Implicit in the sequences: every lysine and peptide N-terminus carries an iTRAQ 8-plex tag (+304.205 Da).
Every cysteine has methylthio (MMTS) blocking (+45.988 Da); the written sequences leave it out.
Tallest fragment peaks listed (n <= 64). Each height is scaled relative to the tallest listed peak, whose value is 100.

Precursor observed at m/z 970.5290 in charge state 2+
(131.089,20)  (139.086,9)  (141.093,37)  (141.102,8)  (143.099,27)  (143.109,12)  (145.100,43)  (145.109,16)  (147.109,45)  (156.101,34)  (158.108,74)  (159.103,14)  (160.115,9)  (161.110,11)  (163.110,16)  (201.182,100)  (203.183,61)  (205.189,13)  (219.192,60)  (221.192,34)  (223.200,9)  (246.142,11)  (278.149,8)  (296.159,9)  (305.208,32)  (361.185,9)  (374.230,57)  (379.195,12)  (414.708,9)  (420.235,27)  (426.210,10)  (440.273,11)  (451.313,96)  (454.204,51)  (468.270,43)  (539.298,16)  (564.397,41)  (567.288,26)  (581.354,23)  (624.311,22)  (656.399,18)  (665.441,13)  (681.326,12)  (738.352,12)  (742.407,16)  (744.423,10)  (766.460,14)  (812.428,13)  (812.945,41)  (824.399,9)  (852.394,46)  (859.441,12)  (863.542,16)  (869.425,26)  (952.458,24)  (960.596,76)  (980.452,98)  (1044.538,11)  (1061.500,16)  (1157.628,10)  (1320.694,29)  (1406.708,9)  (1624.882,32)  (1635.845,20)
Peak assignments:
- 278.15: int(PPT-H2O)
- 296.16: int(PPT)
- 305.21: whole tag
- 426.21: a(1)+
- 451.31: y(1)+
- 454.20: b(1)+
- 539.30: a(2)+
- 564.40: y(2)+
- 567.29: b(2)+
- 624.31: b(3)+
- 665.44: y(3)+
- 681.33: b(4)+
- 738.35: b(5)+
- 824.40: a(6)+
- 852.39: b(6)+
- 863.54: y(5)+
- 952.46: a(7)+
- 960.60: y(6)+
- 980.45: b(7)+
Call: CLGGGNQPPTTIK
Estimated confidence: firm, 99%
Other candidates: none found
Modifications: only the fixed ones
Theoretical neutral mass: 1939.0481 Da
Error: -2.4 ppm
Matched intensity: 35%
Cleavages seen: 11 of 12
Measured neutral mass: 1939.043 Da
Residues the ladder does not order: P9-T10

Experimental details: The biological material was derived from Trichinella pseudospiralis. ES proteins digested enzymatically, labelled with iTRAQ (113/117 USA, 114/118 AUS, 115/119 RUS), pooled and fractionated; LC-MS/MS on Q Exactive. Sample details: material: excretory-secretory products of muscle larvae; time: muscle larva stage; isolates mixed: USA, Australia, Russia (2 channels each). The protease here was trypsin. Source instrument: Q Exactive.